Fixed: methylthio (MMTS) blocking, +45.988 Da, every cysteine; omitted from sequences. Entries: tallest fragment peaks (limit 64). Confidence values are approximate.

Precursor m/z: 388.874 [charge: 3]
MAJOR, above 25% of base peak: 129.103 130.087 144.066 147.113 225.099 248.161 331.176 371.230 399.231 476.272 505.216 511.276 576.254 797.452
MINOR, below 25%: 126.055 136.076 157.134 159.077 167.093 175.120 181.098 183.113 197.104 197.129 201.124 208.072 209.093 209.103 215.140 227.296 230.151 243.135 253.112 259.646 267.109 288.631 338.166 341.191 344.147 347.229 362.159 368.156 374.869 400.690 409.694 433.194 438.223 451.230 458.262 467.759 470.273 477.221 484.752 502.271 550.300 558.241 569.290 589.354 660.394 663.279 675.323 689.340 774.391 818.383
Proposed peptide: [Acetyl]-TSHHAIEVTK, 99%
Calculated mass: 1163.5935 Da; Bonds covered: 9 of 9; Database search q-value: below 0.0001; Observed mass: 1163.600 Da; Order not fixed by the main ion series: none
Assignments: 147.113: y1+, 248.161: y2+, 347.229: y3+, 476.272: y4+, 589.354: y5+, 660.394: y6+, 797.452: y7+, 399.231: y7++, 467.759: y8++, 511.276: y9++, 144.066: b1+, 368.156: b3+, 505.216: b4+, 253.112: b4++, 576.254: b5+, 288.631: b5++, 689.340: b6+, 818.383: b7+, 409.694: b7++, 129.103: y1-H2O+, 130.087: y1-NH3+, 230.151: y2-H2O+, 458.262: y4-H2O+, 502.271: y9-H2O++, 558.241: b5-H2O+, 400.690: b7-H2O++, 477.221: a4+, 183.113: internal VT-H2O, 197.104: internal SH-CO, 201.124: internal VT, 209.103: internal HA, 215.140: internal IE-CO, 225.099: internal SH, 243.135: internal IE, 344.147: internal SHH-H2O, 362.159: internal SHH, 433.194: internal SHHA, 451.230: internal HAIE

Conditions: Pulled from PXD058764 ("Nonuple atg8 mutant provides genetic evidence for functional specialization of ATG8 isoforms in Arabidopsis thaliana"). The sample comes from Arabidopsis thaliana. Experimental condition: strain: Col-0; material: seedlings, 7-day-old; extract: streptavidin pull-down of biotinylated proteins, on-bead trypsin digest. Proteins were proteolysed with trypsin. The fragmentation method was HCD, and the measurements were made on Orbitrap Exploris 480.